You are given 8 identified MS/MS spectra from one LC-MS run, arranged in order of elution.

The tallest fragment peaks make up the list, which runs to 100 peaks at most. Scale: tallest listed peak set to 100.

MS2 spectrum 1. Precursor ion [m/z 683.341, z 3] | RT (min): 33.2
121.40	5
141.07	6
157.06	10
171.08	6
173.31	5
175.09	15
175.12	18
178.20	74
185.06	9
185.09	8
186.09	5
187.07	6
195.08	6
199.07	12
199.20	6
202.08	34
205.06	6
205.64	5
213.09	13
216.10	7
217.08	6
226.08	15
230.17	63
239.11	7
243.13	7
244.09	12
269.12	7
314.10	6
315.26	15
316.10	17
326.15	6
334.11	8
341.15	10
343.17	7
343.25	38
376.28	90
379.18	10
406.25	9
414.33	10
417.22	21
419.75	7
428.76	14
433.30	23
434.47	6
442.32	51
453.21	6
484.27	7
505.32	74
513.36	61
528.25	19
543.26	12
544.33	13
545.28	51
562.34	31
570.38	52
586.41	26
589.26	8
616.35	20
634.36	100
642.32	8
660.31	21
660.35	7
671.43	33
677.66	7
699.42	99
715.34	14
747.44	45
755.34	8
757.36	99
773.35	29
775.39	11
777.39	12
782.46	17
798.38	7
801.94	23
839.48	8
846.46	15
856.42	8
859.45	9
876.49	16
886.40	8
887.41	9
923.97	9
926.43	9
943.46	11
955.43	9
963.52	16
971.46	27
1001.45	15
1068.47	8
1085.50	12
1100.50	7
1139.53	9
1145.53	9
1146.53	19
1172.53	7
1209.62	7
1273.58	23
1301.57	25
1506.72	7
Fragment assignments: 376.28 y1+ +K[TMT6plex], 505.32 y2+ +E, 634.36 y3+ +E, 747.44 y4+ +L, 876.49 y5+ +E, 963.52 y6+ +S, 801.94 y11++, 859.45 y12++ +D, 923.97 y13++ +E, 202.08 b2+ +SN, 715.34 b6+, 971.46 b8+ +QQ, 1085.50 b9+ +N, 1172.53 b10+ +S, 1301.57 b11+ +E, 616.35 y3-H2O+, 185.06 b2-NH3+, 314.10 b3-NH3+, 1068.47 b9-NH3+, 943.46 a8+, 1273.58 a11+, 677.66 prec-NH3+++, 230.17 whole tag
Possible identities:
1. SNEDLRQQNSELEEK[TMT6plex] [confident, 99%]
Modified residues: a TMT 6/10/11-plex tag on K15

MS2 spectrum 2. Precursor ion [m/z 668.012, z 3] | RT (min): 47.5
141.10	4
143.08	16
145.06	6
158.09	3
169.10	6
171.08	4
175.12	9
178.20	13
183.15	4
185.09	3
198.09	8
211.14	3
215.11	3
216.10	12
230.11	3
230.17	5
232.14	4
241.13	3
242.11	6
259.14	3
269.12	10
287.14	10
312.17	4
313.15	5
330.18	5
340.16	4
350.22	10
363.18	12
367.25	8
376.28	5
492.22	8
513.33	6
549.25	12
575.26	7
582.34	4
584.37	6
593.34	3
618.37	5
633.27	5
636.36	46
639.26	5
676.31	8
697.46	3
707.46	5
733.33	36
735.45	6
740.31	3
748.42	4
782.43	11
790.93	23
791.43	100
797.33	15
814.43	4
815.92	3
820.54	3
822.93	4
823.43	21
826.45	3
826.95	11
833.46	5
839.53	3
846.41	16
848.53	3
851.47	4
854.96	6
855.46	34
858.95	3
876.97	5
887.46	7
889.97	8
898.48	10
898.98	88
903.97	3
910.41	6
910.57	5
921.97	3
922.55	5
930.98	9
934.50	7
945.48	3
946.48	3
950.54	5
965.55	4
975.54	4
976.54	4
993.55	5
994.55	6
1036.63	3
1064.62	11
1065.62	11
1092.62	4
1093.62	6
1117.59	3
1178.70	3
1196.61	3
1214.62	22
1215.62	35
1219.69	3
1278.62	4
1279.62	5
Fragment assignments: 175.12 y1+ +R, 232.14 y2+ +G, 363.18 y3+ +M, 492.22 y4+ +E, 639.26 y5+ +M[Oxidation], 740.31 y6+ +T, 797.33 y7+ +G, 910.41 y8+ +L, 1278.62 y12+, 822.93 y15++ +PLR, 143.08 b2+ +AA, 230.11 b3+ +S, 287.14 b4+ +G, 993.55 b11+, 1092.62 b12+ +V, 158.09 y1-NH3+, 215.11 y2-NH3+, 575.26 y5-CH4SO+, 676.31 y6-CH4SO+, 733.33 y7-CH4SO+, 846.41 y8-CH4SO+, 945.48 y9-CH4SO+, 1214.62 y12-CH4SO+, 790.93 y15-CH4SO++, 921.97 y18-NH3++, 269.12 b4-H2O+, 340.16 b5-H2O+, 975.54 b11-H2O+, 259.14 a4+, 965.55 a11+, 1064.62 a12+, 946.48 y9-CH4SO+ iso1, 976.54 b11-H2O+ iso1, 994.55 b11+ iso1, 1065.62 a12+ iso1, 1279.62 y12+ iso1
Possible identities:
1. AASGAPLRPATVLGTM[Oxidation]EMGR [confident, 99%]
Modified residues: oxidation on M16

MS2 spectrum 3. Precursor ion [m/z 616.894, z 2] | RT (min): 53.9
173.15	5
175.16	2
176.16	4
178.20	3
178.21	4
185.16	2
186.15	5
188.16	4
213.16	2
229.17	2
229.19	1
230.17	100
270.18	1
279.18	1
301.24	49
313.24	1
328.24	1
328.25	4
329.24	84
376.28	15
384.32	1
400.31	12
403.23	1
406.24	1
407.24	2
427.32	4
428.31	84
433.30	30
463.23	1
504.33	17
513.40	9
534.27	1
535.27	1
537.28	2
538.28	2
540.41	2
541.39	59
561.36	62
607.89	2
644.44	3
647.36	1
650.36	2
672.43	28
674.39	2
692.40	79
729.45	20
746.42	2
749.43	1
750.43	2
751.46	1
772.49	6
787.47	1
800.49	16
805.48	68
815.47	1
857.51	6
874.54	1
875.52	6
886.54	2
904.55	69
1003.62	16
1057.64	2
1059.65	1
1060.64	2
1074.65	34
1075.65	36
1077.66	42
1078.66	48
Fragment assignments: 376.28 y1+ +K[TMT6plex], 433.30 y2+ +G, 504.33 y3+ +A, 561.36 y4+ +G, 692.40 y5+ +M, 805.48 y6+ +I, 904.55 y7+ +V, 329.24 b1+ +[TMT6plex]-V, 428.31 b2+ +V, 541.39 b3+ +I, 672.43 b4+ +M, 729.45 b5+ +G, 800.49 b6+ +A, 857.51 b7+ +G, 301.24 a1+, 400.31 a2+, 513.40 a3+, 644.44 a4+, 772.49 a6+, 607.89 prec-H2O++, 185.16 int VI-CO, 213.16 int VI, 230.17 whole tag
Possible identities:
1. [TMT6plex]-VVIMGAGK[TMT6plex] [confident, 99%]
Modified residues: a TMT 6/10/11-plex tag on the N-terminus and a TMT 6/10/11-plex tag on K8

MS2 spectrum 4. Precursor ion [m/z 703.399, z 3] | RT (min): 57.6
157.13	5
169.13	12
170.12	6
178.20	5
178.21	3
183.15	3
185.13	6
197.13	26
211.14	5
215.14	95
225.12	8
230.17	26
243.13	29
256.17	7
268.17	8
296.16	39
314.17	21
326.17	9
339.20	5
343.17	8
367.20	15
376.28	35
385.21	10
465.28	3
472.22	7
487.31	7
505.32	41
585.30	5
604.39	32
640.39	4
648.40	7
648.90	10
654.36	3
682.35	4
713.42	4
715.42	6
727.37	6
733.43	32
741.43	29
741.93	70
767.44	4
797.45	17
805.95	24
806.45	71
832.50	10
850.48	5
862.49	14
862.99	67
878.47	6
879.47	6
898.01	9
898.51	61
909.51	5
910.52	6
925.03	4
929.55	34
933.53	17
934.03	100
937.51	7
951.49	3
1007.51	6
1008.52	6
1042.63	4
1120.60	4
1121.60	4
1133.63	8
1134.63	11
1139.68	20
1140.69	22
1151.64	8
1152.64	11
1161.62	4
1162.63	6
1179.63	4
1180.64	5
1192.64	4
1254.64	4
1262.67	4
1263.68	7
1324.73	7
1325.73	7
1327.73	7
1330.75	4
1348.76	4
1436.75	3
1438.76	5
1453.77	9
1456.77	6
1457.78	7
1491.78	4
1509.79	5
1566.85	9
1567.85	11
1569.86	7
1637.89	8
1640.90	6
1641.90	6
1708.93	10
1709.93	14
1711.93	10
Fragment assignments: 376.28 y1+ +K[TMT6plex], 505.32 y2+ +E, 604.39 y3+ +V, 733.43 y4+ +E, 832.50 y5+ +V, 929.55 y6+ +P, 465.28 y6++, 1042.63 y7+ +L, 1139.68 y8+ +P, 648.40 y9++ +R, 741.43 y11++ +GE, 805.95 y12++ +E, 862.49 y13++ +L, 898.01 y14++ +A, 933.53 y15++ +A, 243.13 b2+ +EI, 314.17 b3+ +A, 385.21 b4+ +A, 1179.63 b11+, 487.31 y2-H2O+, 715.42 y4-H2O+, 225.12 b2-H2O+, 296.16 b3-H2O+, 367.20 b4-H2O+, 951.49 b9-H2O+, 1161.62 b11-H2O+, 215.14 a2+, 1151.64 a11+, 157.13 int IA-CO, 169.13 int PV-CO, 183.15 int PL-CO, 185.13 int IA, 197.13 int PV, 211.14 int PL, 256.17 int IAA, 326.17 int PVE, 343.17 int GER, 472.22 int EGER, 230.17 whole tag, 648.90 y9++ iso1, 1140.69 y8+ iso1, 1152.64 a11+ iso1, 1162.63 b11-H2O+ iso1, 1180.64 b11+ iso1
Possible identities:
1. EIAALEGERPLPVEVEK[TMT6plex] [confident, 99%]
Modified residues: a TMT 6/10/11-plex tag on K17

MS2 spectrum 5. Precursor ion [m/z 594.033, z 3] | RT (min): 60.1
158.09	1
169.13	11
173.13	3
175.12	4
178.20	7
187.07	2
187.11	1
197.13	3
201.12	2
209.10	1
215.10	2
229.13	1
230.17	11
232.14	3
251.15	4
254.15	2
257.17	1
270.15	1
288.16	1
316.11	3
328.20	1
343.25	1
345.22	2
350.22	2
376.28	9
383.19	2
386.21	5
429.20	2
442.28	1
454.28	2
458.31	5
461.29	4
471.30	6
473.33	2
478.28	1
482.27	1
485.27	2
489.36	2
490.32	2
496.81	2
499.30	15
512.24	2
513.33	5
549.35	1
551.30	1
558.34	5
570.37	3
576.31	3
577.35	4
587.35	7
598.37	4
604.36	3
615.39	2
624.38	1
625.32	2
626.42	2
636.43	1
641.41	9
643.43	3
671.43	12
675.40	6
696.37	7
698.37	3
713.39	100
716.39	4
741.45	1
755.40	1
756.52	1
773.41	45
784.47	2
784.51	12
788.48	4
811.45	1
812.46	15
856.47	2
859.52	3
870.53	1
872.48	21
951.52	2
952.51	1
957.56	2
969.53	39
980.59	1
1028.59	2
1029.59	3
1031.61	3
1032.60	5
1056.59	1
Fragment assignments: 376.28 y1+ +K[TMT6plex], 490.32 y2+ +N, 604.36 y3+ +N, 675.40 y4+ +A, 788.48 y5+ +I, 859.52 y6+ +A, 558.34 b4+, 671.43 b5+ +L, 784.51 b6+ +I, 461.29 b7++ +H, 496.81 b8++ +A, 473.33 a3+, 643.43 a5+, 756.52 a6+, 230.17 whole tag
Possible identities:
1. [TMT6plex]-GTIGLIHAIANNK[TMT6plex] [fairly confident, 90%]
Modified residues: a TMT 6/10/11-plex tag on the N-terminus and a TMT 6/10/11-plex tag on K13

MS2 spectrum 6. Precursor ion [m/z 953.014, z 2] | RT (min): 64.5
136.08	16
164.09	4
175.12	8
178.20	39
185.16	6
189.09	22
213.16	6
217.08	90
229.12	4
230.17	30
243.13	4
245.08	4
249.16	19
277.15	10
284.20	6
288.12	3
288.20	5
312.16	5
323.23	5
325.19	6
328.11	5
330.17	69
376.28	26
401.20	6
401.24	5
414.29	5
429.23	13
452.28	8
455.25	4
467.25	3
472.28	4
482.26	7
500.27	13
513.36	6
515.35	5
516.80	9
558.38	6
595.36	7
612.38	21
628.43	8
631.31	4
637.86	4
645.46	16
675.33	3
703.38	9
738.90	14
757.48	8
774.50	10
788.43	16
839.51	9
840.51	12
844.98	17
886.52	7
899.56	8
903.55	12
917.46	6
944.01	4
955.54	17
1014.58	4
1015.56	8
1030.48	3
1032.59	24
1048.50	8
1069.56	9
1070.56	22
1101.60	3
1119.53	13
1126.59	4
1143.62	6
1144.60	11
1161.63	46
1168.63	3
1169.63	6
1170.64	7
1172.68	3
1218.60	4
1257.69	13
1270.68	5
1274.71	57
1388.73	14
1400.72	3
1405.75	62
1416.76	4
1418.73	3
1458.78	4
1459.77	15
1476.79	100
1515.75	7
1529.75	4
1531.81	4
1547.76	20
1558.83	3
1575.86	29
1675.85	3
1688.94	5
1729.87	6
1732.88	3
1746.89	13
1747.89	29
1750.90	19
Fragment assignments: 376.28 y1+ +K[TMT6plex], 645.46 y3+ +LR, 774.50 y4+ +E, 903.55 y5+ +E, 1032.59 y6+ +E, 1161.63 y7+ +E, 1274.71 y8+ +L, 637.86 y8++, 1405.75 y9+ +M, 703.38 y9++, 1476.79 y10+ +A, 738.90 y10++, 1575.86 y11+ +V, 788.43 y11++, 1688.94 y12+ +L, 844.98 y12++, 217.08 b2+ +SE, 330.17 b3+ +L, 429.23 b4+ +V, 500.27 b5+ +A, 631.31 b6+ +M, 1529.75 b13+, 515.35 y2-NH3+, 628.43 y3-NH3+, 757.48 y4-NH3+, 886.52 y5-NH3+, 1014.58 y6-H2O+, 1015.56 y6-NH3+, 1143.62 y7-H2O+, 1144.60 y7-NH3+, 1257.69 y8-NH3+, 1388.73 y9-NH3+, 1458.78 y10-H2O+, 1459.77 y10-NH3+, 1558.83 y11-NH3+, 312.16 b3-H2O+, 482.26 b5-H2O+, 189.09 a2+, 401.24 a4+, 472.28 a5+, 944.01 prec-H2O++, 185.16 int LV-CO, 213.16 int LV, 243.13 int EL, 284.20 int LVA, 230.17 whole tag
Possible identities:
1. SELVAMLEEEELRK[TMT6plex] [confident, 99%]
Modified residues: a TMT 6/10/11-plex tag on K14

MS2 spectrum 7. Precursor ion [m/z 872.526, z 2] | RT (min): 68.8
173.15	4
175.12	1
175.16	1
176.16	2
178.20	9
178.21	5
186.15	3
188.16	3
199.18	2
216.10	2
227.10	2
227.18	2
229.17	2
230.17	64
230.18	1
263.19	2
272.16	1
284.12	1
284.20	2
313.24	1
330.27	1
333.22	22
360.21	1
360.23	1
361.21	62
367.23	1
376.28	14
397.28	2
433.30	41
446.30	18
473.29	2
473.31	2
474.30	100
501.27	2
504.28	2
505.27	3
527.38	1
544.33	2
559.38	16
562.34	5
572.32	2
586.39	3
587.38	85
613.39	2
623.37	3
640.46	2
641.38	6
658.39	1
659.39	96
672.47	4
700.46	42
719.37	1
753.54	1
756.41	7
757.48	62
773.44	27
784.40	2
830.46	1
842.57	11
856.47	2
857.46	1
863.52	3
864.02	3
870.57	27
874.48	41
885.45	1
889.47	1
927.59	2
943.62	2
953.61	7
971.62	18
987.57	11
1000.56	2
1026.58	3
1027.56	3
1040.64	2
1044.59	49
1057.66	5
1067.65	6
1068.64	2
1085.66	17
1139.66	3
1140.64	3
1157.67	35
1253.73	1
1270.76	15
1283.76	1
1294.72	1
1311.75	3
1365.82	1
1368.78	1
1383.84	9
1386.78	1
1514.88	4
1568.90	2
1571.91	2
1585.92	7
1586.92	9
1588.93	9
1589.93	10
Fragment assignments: 376.28 y1+ +K[TMT6plex], 433.30 y2+ +G, 562.34 y3+ +E, 659.39 y4+ +P, 773.44 y5+ +N, 874.48 y6+ +T, 987.57 y7+ +I, 1044.59 y8+ +G, 1157.67 y9+ +L, 1270.76 y10+ +I, 1383.84 y11+ +L, 361.21 b1+ +[TMT6plex]-M, 474.30 b2+ +L, 587.38 b3+ +I, 700.46 b4+ +L, 757.48 b5+ +G, 870.57 b6+ +I, 971.62 b7+ +T, 1085.66 b8+ +N, 1311.75 b10+ +PE, 1368.78 b11+ +G, 544.33 y3-H2O+, 641.38 y4-H2O+, 756.41 y5-NH3+, 856.47 y6-H2O+, 857.46 y6-NH3+, 1026.58 y8-H2O+, 1027.56 y8-NH3+, 1139.66 y9-H2O+, 1140.64 y9-NH3+, 1253.73 y10-NH3+, 1365.82 y11-H2O+, 953.61 b7-H2O+, 1067.65 b8-H2O+, 1068.64 b8-NH3+, 1294.72 b10-NH3+, 333.22 a1+, 446.30 a2+, 559.38 a3+, 672.47 a4+, 842.57 a6+, 943.62 a7+, 1057.66 a8+, 1283.76 a10+, 863.52 prec-H2O++, 864.02 prec-NH3++, 199.18 int LI-CO, 216.10 int TN, 227.10 int PE, 227.18 int LI, 272.16 int GIT, 284.12 int PEG, 284.20 int ILG, 397.28 int LILG, 230.17 whole tag
Possible identities:
1. [TMT6plex]-MLILGITNPEGK[TMT6plex] [confident, 99%]
Modified residues: a TMT 6/10/11-plex tag on the N-terminus and a TMT 6/10/11-plex tag on K12

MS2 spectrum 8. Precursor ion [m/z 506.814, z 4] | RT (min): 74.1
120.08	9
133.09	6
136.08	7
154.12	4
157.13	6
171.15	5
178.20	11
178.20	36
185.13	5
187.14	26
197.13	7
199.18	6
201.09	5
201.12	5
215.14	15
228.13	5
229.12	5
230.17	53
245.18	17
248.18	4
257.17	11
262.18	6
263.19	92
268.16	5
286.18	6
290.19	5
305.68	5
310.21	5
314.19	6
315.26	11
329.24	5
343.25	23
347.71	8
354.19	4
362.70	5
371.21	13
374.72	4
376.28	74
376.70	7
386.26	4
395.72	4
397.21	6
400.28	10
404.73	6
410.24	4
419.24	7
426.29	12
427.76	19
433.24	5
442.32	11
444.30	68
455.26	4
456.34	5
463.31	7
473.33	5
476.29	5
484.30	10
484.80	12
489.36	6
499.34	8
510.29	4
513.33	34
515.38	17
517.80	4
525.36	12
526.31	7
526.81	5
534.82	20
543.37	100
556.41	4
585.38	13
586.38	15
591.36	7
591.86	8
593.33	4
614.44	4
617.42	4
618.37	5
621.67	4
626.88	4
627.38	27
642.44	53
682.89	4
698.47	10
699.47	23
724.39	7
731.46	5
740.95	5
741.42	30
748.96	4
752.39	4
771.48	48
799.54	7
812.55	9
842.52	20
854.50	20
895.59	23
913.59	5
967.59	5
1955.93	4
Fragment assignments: 376.28 y1+ +K[TMT6plex], 513.33 y2+ +H, 257.17 y2++, 627.38 y3+ +N, 314.19 y3++, 741.42 y4+ +N, 371.21 y4++, 854.50 y5+ +L, 427.76 y5++, 967.59 y6+ +L, 484.30 y6++, 534.82 y7++ +T, 591.36 y8++ +L, 626.88 y9++ +A, 343.25 b1+ +[TMT6plex]-I, 444.30 b2+ +T, 543.37 b3+ +V, 642.44 b4+ +V, 771.48 b5+ +E, 842.52 b6+ +A, 305.68 y3-NH3++, 724.39 y4-NH3+, 362.70 y4-NH3++, 419.24 y5-NH3++, 526.31 y7-NH3++, 618.37 y9-NH3++, 682.89 y10-NH3++, 426.29 b2-H2O+, 525.36 b3-H2O+, 315.26 a1+, 515.38 a3+, 614.44 a4+, 157.13 int AL-CO, 185.13 int AL, 187.14 int LT-CO, 197.13 int LT-H2O, 201.09 int EA, 201.12 int TV, 215.14 int LT, 228.13 int LN, 229.12 int VE, 268.16 int ALT-H2O, 286.18 int ALT, 455.26 int LLNN, 230.17 whole tag, 484.80 y6++ iso1, 591.86 y8++ iso1
Possible identities:
1. [TMT6plex]-ITVVEALTLLNNHK[TMT6plex] picked at isotope +1 [confident, 99%]
Modified residues: a TMT 6/10/11-plex tag on the N-terminus and a TMT 6/10/11-plex tag on K14

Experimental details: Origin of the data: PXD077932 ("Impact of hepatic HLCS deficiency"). Species of origin: Mus musculus. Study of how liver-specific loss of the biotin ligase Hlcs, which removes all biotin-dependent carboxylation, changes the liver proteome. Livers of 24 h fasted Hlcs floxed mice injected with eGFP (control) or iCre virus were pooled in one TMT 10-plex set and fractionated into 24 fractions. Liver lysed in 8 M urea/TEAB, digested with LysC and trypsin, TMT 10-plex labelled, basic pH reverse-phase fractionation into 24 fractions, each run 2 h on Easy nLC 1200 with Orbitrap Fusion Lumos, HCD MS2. Proteins were subjected to digestion with trypsin. Acquisition details: instrument Orbitrap Fusion Lumos, fragmentation HCD.